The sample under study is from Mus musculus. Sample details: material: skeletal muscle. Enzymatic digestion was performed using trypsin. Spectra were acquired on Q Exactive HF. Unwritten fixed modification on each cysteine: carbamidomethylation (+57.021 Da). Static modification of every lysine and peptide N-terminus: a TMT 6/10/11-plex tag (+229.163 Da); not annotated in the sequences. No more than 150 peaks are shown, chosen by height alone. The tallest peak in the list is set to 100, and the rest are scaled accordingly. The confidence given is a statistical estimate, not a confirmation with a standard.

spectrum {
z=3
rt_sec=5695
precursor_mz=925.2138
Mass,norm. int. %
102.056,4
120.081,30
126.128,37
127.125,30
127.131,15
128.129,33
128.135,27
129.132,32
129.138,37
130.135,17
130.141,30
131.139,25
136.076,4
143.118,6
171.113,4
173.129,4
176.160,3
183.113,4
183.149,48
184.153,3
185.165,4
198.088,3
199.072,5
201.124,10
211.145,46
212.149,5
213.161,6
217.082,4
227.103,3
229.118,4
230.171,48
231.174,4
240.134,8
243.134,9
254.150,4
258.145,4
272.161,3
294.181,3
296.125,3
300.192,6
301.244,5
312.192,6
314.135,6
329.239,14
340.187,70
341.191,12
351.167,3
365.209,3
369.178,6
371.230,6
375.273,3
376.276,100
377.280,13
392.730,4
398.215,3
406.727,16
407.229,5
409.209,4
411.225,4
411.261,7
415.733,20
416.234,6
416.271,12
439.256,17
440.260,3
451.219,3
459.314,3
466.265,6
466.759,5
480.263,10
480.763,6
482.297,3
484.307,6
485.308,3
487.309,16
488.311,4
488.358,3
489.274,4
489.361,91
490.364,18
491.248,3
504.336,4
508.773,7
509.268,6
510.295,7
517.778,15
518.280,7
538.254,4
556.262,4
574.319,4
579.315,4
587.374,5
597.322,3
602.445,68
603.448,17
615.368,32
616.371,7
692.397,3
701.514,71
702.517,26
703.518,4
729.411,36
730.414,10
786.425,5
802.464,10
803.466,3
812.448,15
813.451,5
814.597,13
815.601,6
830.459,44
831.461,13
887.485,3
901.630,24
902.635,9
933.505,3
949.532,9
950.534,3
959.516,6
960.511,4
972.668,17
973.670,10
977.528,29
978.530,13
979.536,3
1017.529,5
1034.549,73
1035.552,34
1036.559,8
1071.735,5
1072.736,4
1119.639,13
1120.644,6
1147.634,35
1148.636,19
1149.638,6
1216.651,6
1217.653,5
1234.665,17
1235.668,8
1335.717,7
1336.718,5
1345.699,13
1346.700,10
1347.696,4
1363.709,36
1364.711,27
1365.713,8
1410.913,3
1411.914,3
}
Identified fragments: 376.276: y1+ | 489.361: y2+ | 602.445: y3+ | 701.514: y4+ | 814.597: y5+ | 901.630: y6+ | 972.668: y7+ | 1071.735: y8+ | 1410.913: y11+ | 329.239: b1+ | 416.271: b2+ | 487.309: b3+ | 615.368: b4+ | 729.411: b5+ | 830.459: b6+ | 977.528: b7+ | 1034.549: b8+ | 1147.634: b9+ | 1234.665: b10+ | 1363.709: b11+ | 812.448: b6-H2O+ | 959.516: b7-H2O+ | 1017.529: b8-NH3+ | 1216.651: b10-H2O+ | 1345.699: b11-H2O+ | 301.244: a1+ | 459.314: a3+ | 587.374: a4+ | 802.464: a6+ | 949.532: a7+ | 1119.639: a9+ | 1335.717: a11+ | 143.118: internal GI-CO | 171.113: internal GI | 173.129: internal IS-CO | 183.113: internal IS-H2O | 183.149: internal PL-CO | 185.165: internal IV-CO | 199.072: internal SE-H2O | 201.124: internal IS | 211.145: internal PL | 213.161: internal IV | 217.082: internal SE | 227.103: internal EP | 229.118: internal EV | 240.134: internal GIS-H2O | 243.134: internal LE | 254.150: internal ASI-H2O | 258.145: internal GIS | 272.161: internal ASI | 296.125: internal SEP-H2O | 300.192: internal SIV | 314.135: internal SEP | 340.187: internal EPL | 371.230: internal VASI | 439.256: internal PLEV | 510.295: internal PLEVA | 597.322: internal PLEVAS | 102.056: imm(E) | 120.081: imm(F) | 230.171: cleaved tag | 126.128: reporter | 127.125: reporter | 127.131: reporter | 128.129: reporter | 128.135: reporter | 129.132: reporter | 129.138: reporter | 130.135: reporter | 130.141: reporter | 131.139: reporter | 184.153: internal PL-CO M+1 | 212.149: internal PL M+1 | 231.174: cleaved tag M+1 | 341.191: internal EPL M+1 | 377.280: y1+ M+1 | 440.260: internal PLEV M+1 | 488.311: b3+ M+1 | 490.364: y2+ M+1 | 603.448: y3+ M+1 | 616.371: b4+ M+1 | 702.517: y4+ M+1 | 703.518: y4+ M+2 | 730.414: b5+ M+1 | 803.466: a6+ M+1 | 813.451: b6-H2O+ M+1 | 815.601: y5+ M+1 | 831.461: b6+ M+1 | 902.635: y6+ M+1 | 950.534: a7+ M+1 | 960.511: b7-H2O+ M+1 | 973.670: y7+ M+1 | 978.530: b7+ M+1 | 979.536: b7+ M+2 | 1035.552: b8+ M+1 | 1036.559: b8+ M+2 | 1072.736: y8+ M+1 | 1120.644: a9+ M+1 | 1148.636: b9+ M+1 | 1149.638: b9+ M+2 | 1217.653: b10-H2O+ M+1 | 1235.668: b10+ M+1 | 1336.718: a11+ M+1 | 1346.700: b11-H2O+ M+1 | 1347.696: b11-H2O+ M+2 | 1364.711: b11+ M+1 | 1365.713: b11+ M+2 | 1411.914: y11+ M+1
Interpretation: VSAQNTFGISEPLEVASIVIIK (almost certain, 99%)
Elemental formula: C121[13C]8H215N27[15N]2O37
Calculated monoisotopic mass: 2772.6043 Da
Error: +5.5 ppm
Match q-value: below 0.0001
Measured neutral mass: 2772.620 Da
Residues whose order the peaks leave open: P12-E14